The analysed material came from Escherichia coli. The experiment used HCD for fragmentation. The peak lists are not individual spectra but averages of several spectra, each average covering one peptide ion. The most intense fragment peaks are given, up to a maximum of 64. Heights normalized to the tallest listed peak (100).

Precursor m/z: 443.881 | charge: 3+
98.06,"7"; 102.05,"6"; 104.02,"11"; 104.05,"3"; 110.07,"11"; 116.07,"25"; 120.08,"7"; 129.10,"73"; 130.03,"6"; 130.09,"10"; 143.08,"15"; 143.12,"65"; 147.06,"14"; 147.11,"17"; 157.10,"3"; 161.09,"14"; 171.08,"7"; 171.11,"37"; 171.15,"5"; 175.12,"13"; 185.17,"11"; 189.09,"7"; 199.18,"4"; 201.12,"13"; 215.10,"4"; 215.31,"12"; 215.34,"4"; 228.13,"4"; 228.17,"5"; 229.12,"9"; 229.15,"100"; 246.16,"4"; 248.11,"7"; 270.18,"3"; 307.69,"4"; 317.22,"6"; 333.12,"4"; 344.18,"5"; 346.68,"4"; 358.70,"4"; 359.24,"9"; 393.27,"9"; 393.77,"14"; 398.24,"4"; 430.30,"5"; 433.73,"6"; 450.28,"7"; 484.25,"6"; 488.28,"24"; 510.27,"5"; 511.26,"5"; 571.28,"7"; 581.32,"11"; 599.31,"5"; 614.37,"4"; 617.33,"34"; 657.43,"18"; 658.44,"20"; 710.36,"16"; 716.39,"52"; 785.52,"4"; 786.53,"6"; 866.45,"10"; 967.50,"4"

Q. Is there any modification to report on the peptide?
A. Yes. On the peptide: propionamide on C3.

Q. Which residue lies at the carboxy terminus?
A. Lysine (K).

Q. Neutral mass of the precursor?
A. The neutral mass is 1328.621 Da, from (m/z − 1.00728) × 3.

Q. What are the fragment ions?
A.
147.11 → y1
450.28 → y3
581.32 → y4
710.36 → y5
866.45 → y7
433.73 → y7 2+
967.50 → y8
484.25 → y8 2+
571.28 → y9 2+
189.09 → b2
129.10 → y1-H2O
130.09 → y1-NH3
346.68 → y5-H2O 2+
171.08 → b2-H2O
161.09 → a2
102.05 → immonium E
104.05 → immonium M
120.08 → immonium F

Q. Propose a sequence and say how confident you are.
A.
#1 STC(pam)TGVEMFRK (prob. 99%)

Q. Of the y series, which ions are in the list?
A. y1, y3, y4, y5, y7, y8 and y9.